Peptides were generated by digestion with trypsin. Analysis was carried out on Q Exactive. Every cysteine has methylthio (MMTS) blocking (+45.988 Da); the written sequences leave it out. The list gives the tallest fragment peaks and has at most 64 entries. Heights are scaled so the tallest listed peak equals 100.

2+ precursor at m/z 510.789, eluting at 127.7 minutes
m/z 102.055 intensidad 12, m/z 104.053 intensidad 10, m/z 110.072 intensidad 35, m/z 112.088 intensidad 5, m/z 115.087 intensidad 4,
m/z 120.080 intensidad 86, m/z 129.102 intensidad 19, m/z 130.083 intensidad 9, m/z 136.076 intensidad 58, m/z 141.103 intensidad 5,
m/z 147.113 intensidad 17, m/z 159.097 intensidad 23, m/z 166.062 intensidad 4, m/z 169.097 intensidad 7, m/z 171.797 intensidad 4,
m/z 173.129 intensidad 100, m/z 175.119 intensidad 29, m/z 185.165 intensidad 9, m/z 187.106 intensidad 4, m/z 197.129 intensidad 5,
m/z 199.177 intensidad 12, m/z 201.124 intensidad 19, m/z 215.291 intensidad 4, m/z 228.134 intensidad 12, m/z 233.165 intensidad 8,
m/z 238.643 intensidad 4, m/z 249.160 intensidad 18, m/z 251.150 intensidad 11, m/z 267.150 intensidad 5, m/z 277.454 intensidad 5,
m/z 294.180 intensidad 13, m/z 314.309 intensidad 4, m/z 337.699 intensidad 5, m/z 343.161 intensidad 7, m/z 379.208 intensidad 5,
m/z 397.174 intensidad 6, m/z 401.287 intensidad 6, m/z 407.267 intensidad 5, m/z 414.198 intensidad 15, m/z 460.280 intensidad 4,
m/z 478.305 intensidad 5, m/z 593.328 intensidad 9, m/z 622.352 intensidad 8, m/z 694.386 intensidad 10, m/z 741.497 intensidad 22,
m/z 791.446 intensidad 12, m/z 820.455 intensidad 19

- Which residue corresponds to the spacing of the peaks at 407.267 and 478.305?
  The interval measures 71.038 and matches alanine (A), residue mass 71.037.

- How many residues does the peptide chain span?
  The peptide has 9 residues.

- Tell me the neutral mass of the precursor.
  Take the m/z, subtract 1.00728, multiply what remains by 2, and you get 1019.563 Da.

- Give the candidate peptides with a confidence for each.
  SINLDALFK, 0.99

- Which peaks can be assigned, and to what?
  y1 (147.113); y2 (294.180); y3 (407.267); y4 (478.305); y5 (593.328); y7 (820.455); b2 (201.124); y1-H2O (129.102); a2 (173.129); internal NLD (343.161); internal NLDA (414.198); Imm-F (120.080)

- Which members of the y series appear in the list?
  y1, y2, y3, y4, y5 and y7.